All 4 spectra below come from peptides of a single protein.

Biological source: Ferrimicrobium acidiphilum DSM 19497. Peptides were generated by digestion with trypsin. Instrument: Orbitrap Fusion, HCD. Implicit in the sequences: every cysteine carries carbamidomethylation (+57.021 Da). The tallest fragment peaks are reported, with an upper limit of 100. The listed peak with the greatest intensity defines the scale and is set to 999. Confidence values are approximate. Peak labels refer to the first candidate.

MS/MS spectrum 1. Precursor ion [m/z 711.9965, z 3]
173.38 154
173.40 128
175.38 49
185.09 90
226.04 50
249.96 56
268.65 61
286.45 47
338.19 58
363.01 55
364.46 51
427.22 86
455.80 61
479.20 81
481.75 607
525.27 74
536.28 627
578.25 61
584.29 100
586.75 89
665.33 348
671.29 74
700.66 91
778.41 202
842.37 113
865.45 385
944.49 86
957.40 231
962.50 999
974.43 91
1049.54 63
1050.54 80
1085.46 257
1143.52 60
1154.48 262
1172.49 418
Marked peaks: y(2) +YR = 338.19, y(4) +PT = 536.28, y(4)²⁺ = 268.65, y(5) +E = 665.33, y(6) +L = 778.41, y(7) +S = 865.45, y(8) +P = 962.50, y(8)²⁺ = 481.75, y(9) +S = 1049.54, y(9)²⁺ = 525.27, b(5) = 584.29, b(7) +Q(+0.98)E = 842.37, b(8) +D = 957.40, b(8)²⁺ = 479.20, b(9) +Q = 1085.46, b(10) +S = 1172.49, b(10)²⁺ = 586.75, y(8)-H2O = 944.49, b(10)-H2O = 1154.48, internal SP = 185.09, internal PSLE = 427.22, y(9) iso1 = 1050.54
Candidate: AVFHEQ(+0.98)EDQSPSLEPTYR, fairly high

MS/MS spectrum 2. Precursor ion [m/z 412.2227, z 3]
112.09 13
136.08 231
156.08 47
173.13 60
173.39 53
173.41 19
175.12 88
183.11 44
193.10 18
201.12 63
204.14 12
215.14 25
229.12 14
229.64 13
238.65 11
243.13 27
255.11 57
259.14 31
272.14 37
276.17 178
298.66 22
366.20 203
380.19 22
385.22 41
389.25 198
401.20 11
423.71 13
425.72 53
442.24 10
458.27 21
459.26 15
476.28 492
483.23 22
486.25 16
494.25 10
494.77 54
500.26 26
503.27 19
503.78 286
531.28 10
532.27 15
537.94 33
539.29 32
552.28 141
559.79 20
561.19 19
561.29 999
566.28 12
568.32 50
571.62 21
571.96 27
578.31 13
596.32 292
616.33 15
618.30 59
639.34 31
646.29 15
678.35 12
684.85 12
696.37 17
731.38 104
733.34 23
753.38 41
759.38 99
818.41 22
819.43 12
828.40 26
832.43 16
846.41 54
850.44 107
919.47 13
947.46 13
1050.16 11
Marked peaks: y(1) +R = 175.12, y(2) +T = 276.17, y(3) +L = 389.25, y(4) +S = 476.28, y(4)²⁺ = 238.65, y(5) +Y = 639.34, y(6) +G = 696.37, y(7) +G = 753.38, y(8) +P = 850.44, y(8)²⁺ = 425.72, y(9)²⁺ +R = 503.78, y(10)²⁺ +D = 561.29, b(2) +LD = 229.12, b(3) +R = 385.22, b(5) +PG = 539.29, b(6) +G = 596.32, b(6)²⁺ = 298.66, b(7) +Y = 759.38, b(7)²⁺ = 380.19, b(8) +S = 846.41, b(8)²⁺ = 423.71, y(2)-NH3 = 259.14, y(4)-H2O = 458.27, y(4)-NH3 = 459.26, y(4)-H2O²⁺ = 229.64, y(6)-H2O = 678.35, y(8)-H2O = 832.43, y(9)-H2O²⁺ = 494.77, y(10)-H2O²⁺ = 552.28, b(8)-H2O = 828.40, a(2) = 201.12, a(6) = 568.32, a(7) = 731.38, a(8) = 818.41, internal LT = 215.14, internal DR = 272.14, imm R-NH3 = 112.09, imm Y = 136.08
Candidate: LDRPGGYSLTR, high

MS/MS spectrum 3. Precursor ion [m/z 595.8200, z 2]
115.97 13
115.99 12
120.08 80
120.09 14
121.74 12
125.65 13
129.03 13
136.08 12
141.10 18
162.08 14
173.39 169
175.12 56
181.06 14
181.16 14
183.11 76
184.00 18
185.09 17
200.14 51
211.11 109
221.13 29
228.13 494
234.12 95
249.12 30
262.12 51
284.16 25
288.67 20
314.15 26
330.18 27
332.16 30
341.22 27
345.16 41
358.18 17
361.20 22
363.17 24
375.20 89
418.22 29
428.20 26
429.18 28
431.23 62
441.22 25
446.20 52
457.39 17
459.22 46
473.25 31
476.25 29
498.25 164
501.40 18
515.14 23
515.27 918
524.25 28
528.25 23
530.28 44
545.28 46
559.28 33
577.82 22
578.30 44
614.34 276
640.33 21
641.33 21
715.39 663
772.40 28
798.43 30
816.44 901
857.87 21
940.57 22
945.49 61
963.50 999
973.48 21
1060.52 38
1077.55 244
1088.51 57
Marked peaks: y(1) +R = 175.12, y(2) +W = 361.20, y(3) +G = 418.22, y(4) +P = 515.27, y(5) +V = 614.34, y(6) +T = 715.39, y(7) +T = 816.44, y(8) +F = 963.50, y(9) +N = 1077.55, b(2) +IN = 228.13, b(3) +F = 375.20, b(4) +T = 476.25, y(4)-NH3 = 498.25, y(7)-H2O = 798.43, y(8)-H2O = 945.49, y(8)-H2O²⁺ = 473.25, y(9)-NH3 = 1060.52, y(9)-H2O²⁺ = 530.28, b(2)-NH3 = 211.11, b(4)-NH3 = 459.22, b(5)-H2O = 559.28, a(2) = 200.14, internal FT-CO = 221.13, internal NF-CO = 234.12, internal FT = 249.12, internal NF = 262.12, internal NFT-H2O = 345.16, internal NFT = 363.17, imm F = 120.08
Candidate: INFTTVPGWR, high

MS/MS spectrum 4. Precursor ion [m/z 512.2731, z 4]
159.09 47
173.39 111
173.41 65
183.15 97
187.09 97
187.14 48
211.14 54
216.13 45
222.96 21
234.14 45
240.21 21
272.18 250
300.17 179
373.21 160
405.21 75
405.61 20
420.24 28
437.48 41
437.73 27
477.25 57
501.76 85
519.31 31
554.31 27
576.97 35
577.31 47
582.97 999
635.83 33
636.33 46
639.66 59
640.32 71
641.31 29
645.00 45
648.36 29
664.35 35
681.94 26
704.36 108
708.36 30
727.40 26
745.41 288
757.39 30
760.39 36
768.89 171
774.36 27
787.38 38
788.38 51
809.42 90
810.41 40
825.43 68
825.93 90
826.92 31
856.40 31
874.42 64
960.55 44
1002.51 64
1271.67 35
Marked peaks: y(2) +SK = 234.14, y(4) +SV = 420.24, y(5) +V = 519.31, y(6) +Q(+0.98) = 648.36, y(7) +P = 745.41, y(7)²⁺ = 373.21, y(9) +SK = 960.55, y(10)²⁺ +F = 554.31, y(11)²⁺ +Y = 635.83, y(12)²⁺ +H = 704.36, y(13)²⁺ +E = 768.89, y(14)²⁺ +I = 825.43, y(15)³⁺ +P = 582.97, y(15)⁴⁺ = 437.48, y(16)³⁺ +W = 645.00, b(2) +LW = 300.17, y(2)-H2O = 216.13, y(7)-H2O = 727.40, y(13)-NH3²⁺ = 760.39, a(2) = 272.18, internal PI-CO = 183.15, internal PI = 211.14, internal PIEH = 477.25, internal PIEHYF = 787.38, imm W = 159.09, y(15)⁴⁺ iso1 = 437.73, y(11)²⁺ iso1 = 636.33, y(14)²⁺ iso1 = 825.93
Candidate: LWPIEHYFSKPQ(+0.98)VSVSK, high

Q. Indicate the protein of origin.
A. Uncharacterized protein (FEAC_14840, A0A0D8FWP8).

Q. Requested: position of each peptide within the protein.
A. LWPIEHYFSKPQVSVSK (109-125), INFTTVPGWR (188-197), AVFHEQEDQSPSLEPTYR (222-239), LDRPGGYSLTR (242-252).

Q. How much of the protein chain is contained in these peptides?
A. 56 of 309 residues, which is 18%.